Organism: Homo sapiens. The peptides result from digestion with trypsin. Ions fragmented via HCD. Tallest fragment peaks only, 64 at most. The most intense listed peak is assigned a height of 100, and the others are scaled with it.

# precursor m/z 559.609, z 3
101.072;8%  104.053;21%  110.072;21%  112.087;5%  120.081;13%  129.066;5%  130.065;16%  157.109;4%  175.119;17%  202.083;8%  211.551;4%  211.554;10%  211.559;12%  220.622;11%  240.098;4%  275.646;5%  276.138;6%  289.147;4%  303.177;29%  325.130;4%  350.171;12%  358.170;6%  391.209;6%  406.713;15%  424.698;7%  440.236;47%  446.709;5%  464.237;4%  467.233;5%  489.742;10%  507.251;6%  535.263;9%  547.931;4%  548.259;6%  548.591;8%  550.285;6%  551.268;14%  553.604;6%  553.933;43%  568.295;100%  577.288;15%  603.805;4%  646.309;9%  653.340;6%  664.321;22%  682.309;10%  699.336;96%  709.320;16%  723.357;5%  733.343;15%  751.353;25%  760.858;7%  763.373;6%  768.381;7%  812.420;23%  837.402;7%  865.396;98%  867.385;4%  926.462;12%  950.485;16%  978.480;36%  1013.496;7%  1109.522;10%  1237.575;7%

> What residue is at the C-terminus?
R = arginine.

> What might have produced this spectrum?
RFSWSSNLMQHQR [0.99]

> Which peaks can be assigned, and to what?
Imm-Q = 101.072, Imm-M = 104.053, Imm-H = 110.072, Imm-R-NH3 = 112.087, Imm-F = 120.081, y1-H2O = 157.109, y1 = 175.119, int SN = 202.083, y3++ = 220.622, y4-NH3++ = 276.138, b4++ = 289.147, y2 = 303.177, y5++ = 350.171, b3 = 391.209, y6++ = 406.713, y3 = 440.236, b8++ = 489.742, y8++ = 507.251, y4-H2O = 550.285, y4-NH3 = 551.268, prec-H2O+++ = 553.604, prec-NH3+++ = 553.933, y4 = 568.295, b4 = 577.288, b5-H2O = 646.309, b5 = 664.321, y5-NH3 = 682.309, y5 = 699.336, a6 = 723.357, b6-H2O = 733.343, b6 = 751.353, y12++ = 760.858, y6 = 812.420, a7 = 837.402, b7 = 865.396, y7 = 926.462, a8 = 950.485, b8 = 978.480, y8 = 1013.496, b9 = 1109.522, b10 = 1237.575

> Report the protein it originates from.
Zinc finger protein 787 (ZNF787, Q6DD87), residues 130 to 142.